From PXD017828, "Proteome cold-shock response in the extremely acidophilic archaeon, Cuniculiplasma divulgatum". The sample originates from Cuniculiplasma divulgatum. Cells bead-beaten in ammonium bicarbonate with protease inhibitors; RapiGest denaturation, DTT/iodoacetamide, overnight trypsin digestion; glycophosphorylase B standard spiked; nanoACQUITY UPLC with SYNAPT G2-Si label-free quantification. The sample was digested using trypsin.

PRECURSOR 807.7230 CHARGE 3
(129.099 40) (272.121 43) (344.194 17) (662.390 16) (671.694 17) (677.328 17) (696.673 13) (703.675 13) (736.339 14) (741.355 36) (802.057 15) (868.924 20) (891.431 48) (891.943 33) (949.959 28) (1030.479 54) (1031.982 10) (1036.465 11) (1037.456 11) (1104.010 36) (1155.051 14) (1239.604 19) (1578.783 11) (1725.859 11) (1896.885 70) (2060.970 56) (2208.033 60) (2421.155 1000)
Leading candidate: LTFYDGPEVIHISSADPFC[Carbamidomethyl]PR
P(correct): 90%
Formula: C110H161N27O33S | Monoisotopic mass: 2420.1471 Da | Mass error: +0.0 ppm | Matched intensity: 73% | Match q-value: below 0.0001 | Organism: Cuniculiplasma divulgatum | Neutral mass: 2420.147 Da | Residues the ladder does not order: L1-T2, G6-R21
Marked peaks: precursor = 2421.155, y17 = 1896.885, y18++ = 1030.479, y16++ = 891.431, y13-NH3++ = 741.355, y19++ = 1104.010, b3-H2O = 344.194, y19+++ = 736.339